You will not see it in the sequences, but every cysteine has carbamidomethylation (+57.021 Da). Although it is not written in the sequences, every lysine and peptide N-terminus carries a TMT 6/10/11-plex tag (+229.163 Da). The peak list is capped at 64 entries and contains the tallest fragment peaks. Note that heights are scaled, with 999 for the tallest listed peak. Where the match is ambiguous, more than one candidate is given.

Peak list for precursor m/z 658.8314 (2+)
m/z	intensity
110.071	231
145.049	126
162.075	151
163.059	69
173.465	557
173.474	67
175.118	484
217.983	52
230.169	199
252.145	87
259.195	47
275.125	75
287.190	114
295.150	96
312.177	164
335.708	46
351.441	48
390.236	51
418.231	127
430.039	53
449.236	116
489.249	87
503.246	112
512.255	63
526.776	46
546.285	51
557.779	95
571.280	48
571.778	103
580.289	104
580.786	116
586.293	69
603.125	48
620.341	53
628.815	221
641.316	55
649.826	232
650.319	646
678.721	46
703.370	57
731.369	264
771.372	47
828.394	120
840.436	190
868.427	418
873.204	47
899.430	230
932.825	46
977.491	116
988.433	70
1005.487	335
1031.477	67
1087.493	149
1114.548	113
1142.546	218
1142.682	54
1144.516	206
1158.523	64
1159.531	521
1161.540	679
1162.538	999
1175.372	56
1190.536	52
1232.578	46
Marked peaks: 175.118 y1 +R; 312.177 y2 +H; 449.236 y3 +H; 586.293 y4 +H; 771.372 y6 +GQ; 828.394 y7 +G; 899.430 y8 +A; 287.190 b1 +G; 418.231 b2 +M; 546.285 b4 +AG; 731.369 b6 +GQ; 868.427 b7 +H; 1005.487 b8 +H; 503.246 b8^2; 1142.546 b9 +H; 571.778 b9^2; 295.150 y2-NH3; 259.195 a1; 390.236 a2; 703.370 a6; 840.436 a7; 977.491 a8; 1114.548 a9; 649.826 precursor-H2O^2; 650.319 precursor-NH3^2; 275.125 internal HH; 110.071 imm. H; 230.169 whole tag
Proposed sequence: GMAGGQHHHR
Probability correct: 0.99
Lower-ranked matches: n/a
Modified residues: only the fixed ones
Mass error: -2.8 ppm
Intensity explained: 49%
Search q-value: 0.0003
Source protein: Large ribosomal subunit protein uL15 (CTHT_0067510, G0SGT6)
Organism: Chaetomium thermophilum
Observed mass: 1315.648 Da
Residues whose order the peaks leave open: G5-Q6

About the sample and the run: The sample was taken from Thermochaetoides thermophila. Recorded for this sample: strain: CGMCC 3.17990; material: mycelium; medium: CCM medium; time: 3 days growth; temperature: 30, 50 and 55 °C mixed in one TMT set; fraction: 4. The sample was digested using trypsin. Data were collected with HCD fragmentation on Q Exactive Plus.